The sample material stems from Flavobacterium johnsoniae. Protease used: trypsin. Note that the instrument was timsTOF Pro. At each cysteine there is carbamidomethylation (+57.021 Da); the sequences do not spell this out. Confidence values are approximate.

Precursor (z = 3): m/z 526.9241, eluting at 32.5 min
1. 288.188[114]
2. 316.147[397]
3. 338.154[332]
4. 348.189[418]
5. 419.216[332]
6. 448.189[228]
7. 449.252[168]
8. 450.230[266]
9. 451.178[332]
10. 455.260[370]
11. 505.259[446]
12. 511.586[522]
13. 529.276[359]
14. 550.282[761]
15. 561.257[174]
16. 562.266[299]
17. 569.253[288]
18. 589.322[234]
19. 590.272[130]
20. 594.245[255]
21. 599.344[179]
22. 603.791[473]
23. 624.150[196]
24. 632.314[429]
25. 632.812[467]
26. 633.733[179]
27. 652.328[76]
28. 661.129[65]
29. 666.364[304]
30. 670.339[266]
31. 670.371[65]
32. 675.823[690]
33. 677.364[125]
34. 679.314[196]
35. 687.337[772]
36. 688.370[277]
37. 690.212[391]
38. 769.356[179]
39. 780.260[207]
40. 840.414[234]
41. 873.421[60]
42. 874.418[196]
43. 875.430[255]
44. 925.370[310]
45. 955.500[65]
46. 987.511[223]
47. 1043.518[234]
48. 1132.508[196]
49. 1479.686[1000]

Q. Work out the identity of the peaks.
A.
1479.686: y14
687.337: y7
550.282: y6
675.823: y13++
603.791: y11++
632.812: y12++ isotope
632.314: y12++
348.189: y4
316.147: b3
679.314: b13-H2O++
874.418: b8-H2O
873.421: y8

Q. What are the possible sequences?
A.
* VESGGYIWHTTGSGK, probability 99%